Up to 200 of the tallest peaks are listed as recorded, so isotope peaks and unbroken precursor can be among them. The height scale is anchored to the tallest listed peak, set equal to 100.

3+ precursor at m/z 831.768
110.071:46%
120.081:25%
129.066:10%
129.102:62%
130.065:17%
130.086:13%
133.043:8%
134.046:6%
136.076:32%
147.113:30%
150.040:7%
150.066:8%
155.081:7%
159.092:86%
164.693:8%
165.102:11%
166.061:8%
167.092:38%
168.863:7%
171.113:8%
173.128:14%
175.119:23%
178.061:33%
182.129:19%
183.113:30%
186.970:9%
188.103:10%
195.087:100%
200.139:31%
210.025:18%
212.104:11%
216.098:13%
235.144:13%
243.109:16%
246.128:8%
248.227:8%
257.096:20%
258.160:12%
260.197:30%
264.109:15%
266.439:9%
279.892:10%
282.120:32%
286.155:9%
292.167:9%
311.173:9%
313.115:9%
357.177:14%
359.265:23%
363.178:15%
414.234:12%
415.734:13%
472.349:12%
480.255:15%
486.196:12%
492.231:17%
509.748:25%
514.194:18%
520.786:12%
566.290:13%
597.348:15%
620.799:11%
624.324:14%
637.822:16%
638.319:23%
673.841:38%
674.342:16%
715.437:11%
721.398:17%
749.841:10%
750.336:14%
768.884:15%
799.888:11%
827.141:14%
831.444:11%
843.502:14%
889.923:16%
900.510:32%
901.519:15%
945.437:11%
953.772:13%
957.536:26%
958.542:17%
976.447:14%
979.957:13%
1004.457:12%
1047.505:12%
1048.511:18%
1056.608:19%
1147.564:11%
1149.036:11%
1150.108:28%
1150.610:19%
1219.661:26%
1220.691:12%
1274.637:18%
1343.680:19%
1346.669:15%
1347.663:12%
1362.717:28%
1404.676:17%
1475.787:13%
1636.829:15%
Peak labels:
110.07  imm. H
129.10  y1-H2O
130.09  y1-NH3
133.04  imm. C(cam)
136.08  imm. Y
147.11  y1
167.09  a2
195.09  b2
260.20  y2
264.11  b3-H2O
282.12  b3
357.18  int NEL
359.27  y3
363.18  b4-H2O
414.23  int SVVQ
472.35  y4
480.26  b5
486.20  int NQNE
509.75  b9^2
566.29  b10^2
637.82  b11^2
638.32  b11^2+i
715.44  y6
721.40  b7
768.88  b13^2
957.54  y8
958.54  y8+i
1056.61  y9
1150.11  y19^2
1150.61  y19^2+i
1219.66  y10
1274.64  b11
1362.72  y11
Suggested sequence: GHSVVQLHC[Carbamidomethyl]LE[Methyl]YVNQNELVLK
Match probability: 90%
Formula: C110H177N31O33S; Calculated mass: 2492.2846 Da; Cleavages seen: 14 of 20

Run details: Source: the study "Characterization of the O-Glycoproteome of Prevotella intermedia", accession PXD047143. The analysed material came from Prevotella intermedia ATCC 25611 = DSM 20706. Conditions of this sample: strain: ATCC 25611. The proteins were cleaved with trypsin. Acquisition instrument: Orbitrap Fusion Lumos.